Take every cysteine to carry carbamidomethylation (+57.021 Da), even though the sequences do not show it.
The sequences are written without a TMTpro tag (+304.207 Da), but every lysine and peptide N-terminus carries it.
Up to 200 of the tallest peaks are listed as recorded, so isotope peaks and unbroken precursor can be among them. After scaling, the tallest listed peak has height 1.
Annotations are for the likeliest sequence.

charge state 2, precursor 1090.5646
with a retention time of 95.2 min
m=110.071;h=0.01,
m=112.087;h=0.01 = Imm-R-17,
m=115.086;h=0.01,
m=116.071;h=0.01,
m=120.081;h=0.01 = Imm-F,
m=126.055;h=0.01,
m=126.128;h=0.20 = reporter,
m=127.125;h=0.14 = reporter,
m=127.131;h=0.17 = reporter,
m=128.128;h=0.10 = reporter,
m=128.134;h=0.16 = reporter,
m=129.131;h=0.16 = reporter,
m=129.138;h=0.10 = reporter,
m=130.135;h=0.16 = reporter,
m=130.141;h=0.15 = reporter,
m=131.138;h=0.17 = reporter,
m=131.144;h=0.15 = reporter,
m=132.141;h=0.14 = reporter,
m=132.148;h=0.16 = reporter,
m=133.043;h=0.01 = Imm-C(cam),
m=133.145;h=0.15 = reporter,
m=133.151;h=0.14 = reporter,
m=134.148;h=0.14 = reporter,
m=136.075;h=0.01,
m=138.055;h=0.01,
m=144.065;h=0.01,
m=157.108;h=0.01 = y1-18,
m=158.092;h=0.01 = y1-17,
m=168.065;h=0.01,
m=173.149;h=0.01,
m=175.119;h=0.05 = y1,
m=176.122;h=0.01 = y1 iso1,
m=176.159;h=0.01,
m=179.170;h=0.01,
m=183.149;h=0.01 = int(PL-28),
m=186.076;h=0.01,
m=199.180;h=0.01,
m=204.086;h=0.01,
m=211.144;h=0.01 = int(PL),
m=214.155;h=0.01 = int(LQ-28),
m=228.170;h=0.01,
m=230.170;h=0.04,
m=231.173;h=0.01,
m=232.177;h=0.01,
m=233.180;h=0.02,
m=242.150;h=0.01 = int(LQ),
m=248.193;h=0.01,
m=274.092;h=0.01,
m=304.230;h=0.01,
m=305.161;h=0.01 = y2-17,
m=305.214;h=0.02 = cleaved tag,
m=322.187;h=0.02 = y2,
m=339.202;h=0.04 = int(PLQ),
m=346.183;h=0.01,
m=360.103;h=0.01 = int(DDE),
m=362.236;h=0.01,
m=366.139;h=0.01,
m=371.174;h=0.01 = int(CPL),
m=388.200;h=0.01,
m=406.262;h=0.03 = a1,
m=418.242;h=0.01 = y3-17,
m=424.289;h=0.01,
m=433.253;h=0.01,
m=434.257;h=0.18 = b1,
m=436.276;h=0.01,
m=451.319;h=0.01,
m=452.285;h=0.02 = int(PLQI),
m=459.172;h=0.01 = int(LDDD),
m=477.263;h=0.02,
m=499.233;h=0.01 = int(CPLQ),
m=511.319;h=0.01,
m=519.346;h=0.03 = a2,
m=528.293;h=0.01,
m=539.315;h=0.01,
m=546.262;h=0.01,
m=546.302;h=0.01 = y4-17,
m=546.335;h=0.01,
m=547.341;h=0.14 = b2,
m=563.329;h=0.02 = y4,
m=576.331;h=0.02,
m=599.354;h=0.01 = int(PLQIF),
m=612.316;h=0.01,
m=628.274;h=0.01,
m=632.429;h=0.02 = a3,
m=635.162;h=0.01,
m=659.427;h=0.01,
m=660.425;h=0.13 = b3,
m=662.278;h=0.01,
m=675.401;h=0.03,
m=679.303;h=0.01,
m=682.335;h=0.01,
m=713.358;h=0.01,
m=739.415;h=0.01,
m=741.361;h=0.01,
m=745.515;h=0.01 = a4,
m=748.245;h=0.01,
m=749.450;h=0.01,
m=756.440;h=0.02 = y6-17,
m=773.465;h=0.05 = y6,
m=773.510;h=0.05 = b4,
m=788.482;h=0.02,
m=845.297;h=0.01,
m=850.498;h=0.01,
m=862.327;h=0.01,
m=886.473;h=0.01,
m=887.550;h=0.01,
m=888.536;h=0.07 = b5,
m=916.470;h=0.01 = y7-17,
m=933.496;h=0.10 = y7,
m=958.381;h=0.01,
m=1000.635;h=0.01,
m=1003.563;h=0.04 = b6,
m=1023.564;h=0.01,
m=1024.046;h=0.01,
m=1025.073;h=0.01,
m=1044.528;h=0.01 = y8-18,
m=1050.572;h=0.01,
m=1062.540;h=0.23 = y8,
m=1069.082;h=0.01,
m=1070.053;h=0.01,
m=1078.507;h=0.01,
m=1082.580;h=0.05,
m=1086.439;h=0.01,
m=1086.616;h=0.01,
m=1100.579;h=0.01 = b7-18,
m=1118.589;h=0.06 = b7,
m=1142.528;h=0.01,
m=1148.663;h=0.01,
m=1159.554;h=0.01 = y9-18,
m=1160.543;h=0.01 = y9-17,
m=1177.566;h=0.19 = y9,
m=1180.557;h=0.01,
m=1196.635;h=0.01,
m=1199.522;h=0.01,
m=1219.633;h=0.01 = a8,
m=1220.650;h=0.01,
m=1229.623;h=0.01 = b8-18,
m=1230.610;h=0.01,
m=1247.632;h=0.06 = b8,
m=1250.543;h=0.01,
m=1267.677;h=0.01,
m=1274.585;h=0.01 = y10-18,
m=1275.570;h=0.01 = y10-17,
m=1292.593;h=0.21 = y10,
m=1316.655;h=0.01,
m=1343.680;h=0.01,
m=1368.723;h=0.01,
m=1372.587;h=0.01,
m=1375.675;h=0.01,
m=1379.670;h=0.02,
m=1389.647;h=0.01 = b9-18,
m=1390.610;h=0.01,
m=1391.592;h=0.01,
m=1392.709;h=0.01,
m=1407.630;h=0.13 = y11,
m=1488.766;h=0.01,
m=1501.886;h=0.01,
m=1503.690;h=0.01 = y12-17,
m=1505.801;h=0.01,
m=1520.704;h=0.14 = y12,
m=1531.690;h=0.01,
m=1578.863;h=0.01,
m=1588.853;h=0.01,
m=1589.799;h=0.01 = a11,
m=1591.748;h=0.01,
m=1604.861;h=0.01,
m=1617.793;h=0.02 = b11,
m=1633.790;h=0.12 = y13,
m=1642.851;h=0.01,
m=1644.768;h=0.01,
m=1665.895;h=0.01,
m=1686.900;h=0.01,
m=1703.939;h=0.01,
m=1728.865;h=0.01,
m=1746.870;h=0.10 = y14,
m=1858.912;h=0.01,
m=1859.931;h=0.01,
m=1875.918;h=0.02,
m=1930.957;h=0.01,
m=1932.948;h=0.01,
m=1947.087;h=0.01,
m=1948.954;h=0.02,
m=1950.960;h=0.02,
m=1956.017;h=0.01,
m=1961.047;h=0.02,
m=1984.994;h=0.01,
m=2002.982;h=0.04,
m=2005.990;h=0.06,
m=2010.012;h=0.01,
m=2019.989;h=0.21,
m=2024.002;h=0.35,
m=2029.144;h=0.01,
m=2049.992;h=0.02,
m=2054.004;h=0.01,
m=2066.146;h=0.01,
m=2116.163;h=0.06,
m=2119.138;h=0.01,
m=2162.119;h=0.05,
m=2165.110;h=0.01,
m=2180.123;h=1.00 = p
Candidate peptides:
1) EIILDDDECPLQIFR, 99%
Formula: C90[13C]7H155N21[15N]2O31S
Calculated mass: 2179.1156 Da
Error: -0.4 ppm
Matched intensity: 79%
Backbone bonds with an ion: 12 of 14
Order not fixed by the main ion series: P10-L11, Q12-I13

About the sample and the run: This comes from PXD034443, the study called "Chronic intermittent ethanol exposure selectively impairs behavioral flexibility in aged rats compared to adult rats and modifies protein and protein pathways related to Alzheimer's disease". The sample was taken from Rattus norvegicus. Experimental condition: material: hippocampus; time: young adult (8 weeks old at start); tmt mix: ethanol gavage and water gavage rats; fraction: 18. For digestion, trypsin was used. Note that the instrument was Q Exactive HF.